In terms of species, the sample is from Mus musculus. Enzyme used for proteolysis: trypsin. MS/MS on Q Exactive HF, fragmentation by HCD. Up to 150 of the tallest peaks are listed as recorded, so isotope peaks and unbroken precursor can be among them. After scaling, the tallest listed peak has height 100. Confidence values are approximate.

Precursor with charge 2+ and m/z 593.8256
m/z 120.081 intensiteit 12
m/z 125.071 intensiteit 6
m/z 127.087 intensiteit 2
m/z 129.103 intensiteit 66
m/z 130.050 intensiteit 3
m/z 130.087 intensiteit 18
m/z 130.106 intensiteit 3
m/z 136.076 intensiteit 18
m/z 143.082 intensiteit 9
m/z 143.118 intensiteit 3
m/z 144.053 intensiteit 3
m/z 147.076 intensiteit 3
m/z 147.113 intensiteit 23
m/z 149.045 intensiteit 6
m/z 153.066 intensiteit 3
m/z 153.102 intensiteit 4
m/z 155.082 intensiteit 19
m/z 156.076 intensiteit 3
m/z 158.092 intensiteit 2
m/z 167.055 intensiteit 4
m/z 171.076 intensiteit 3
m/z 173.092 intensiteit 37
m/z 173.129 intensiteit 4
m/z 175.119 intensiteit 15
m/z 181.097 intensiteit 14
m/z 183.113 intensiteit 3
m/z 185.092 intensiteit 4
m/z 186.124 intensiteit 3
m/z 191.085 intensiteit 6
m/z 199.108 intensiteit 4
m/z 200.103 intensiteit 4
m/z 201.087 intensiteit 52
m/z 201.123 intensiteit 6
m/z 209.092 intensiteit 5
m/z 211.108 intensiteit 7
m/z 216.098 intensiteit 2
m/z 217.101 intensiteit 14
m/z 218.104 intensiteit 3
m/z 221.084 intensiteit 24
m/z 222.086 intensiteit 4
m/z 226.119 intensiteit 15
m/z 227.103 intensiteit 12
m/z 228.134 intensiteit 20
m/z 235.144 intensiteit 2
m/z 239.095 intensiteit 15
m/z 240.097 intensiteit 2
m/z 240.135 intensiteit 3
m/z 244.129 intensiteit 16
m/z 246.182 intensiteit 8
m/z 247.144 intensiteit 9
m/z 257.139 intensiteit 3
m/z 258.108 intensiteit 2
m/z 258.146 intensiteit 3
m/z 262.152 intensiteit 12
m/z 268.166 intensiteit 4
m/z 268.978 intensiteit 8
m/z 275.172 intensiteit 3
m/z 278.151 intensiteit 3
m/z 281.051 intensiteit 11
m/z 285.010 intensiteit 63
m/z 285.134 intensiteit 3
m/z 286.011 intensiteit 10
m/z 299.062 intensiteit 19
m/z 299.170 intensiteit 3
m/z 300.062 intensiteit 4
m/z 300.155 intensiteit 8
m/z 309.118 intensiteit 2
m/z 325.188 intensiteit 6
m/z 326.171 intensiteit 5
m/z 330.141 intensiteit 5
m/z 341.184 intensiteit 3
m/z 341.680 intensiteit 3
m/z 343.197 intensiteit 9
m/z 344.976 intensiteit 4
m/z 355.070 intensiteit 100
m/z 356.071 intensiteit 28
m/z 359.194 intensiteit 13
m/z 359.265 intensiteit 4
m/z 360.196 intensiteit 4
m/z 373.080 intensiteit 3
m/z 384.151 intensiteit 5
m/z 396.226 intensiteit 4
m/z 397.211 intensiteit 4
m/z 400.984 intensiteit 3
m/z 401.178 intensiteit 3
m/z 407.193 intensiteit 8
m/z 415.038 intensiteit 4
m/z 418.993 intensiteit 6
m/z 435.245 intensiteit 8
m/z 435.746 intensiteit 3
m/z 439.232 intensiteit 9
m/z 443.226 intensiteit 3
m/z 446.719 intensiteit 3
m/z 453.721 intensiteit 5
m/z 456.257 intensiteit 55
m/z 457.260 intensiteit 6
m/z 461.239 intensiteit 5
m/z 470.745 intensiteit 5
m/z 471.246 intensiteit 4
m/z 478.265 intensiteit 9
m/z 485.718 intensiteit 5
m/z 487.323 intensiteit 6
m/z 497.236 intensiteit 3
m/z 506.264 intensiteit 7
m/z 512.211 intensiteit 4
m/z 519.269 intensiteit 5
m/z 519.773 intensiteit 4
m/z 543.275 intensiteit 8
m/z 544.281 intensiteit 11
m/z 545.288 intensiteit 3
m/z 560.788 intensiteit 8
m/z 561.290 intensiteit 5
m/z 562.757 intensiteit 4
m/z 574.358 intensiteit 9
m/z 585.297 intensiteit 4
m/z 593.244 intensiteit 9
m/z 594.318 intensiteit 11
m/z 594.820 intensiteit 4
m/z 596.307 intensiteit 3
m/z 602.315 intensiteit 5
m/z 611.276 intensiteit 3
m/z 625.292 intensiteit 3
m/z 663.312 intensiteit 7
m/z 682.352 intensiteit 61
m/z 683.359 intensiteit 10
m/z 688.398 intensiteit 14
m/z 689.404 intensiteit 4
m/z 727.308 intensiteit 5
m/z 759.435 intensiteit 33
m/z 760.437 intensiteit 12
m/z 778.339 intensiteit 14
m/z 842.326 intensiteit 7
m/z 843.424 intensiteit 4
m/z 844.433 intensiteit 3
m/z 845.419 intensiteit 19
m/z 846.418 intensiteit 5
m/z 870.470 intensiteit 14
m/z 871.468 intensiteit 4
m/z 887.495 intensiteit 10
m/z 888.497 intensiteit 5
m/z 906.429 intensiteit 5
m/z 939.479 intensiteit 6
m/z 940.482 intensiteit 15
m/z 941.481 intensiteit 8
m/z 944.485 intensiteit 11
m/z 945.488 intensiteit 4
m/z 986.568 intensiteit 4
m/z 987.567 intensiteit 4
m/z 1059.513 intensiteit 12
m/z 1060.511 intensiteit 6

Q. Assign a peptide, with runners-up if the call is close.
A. {"AEVQANSGAIVK": "99%"}

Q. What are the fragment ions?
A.
- y1 +K, 147.11
- y2 +V, 246.18
- y3 +I, 359.27
- y5 +GA, 487.32
- y6 +S, 574.36
- y7 +N, 688.40
- y8 +A, 759.44
- y9 +Q, 887.50
- y10 +V, 986.57
- b2 +AE, 201.09
- b3 +V, 300.16
- y1-H2O, 129.10
- y1-NH3, 130.09
- y9-NH3, 870.47
- y9-H2O 2+, 435.25
- a2, 173.09
- internal-SGA, 216.10
- internal-VQA, 299.17
- internal-ANSG, 330.14
- internal-QANS, 401.18
- y1-H2O iso1, 130.11
- y9-H2O 2+ iso1, 435.75
- y7 iso1, 689.40
- y8 iso1, 760.44
- y9-NH3 iso1, 871.47
- y9 iso1, 888.50
- y10 iso1, 987.57

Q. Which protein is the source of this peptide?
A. Spectrin alpha chain, non-erythrocytic 1 (Sptan1, P16546), residues 90 to 101.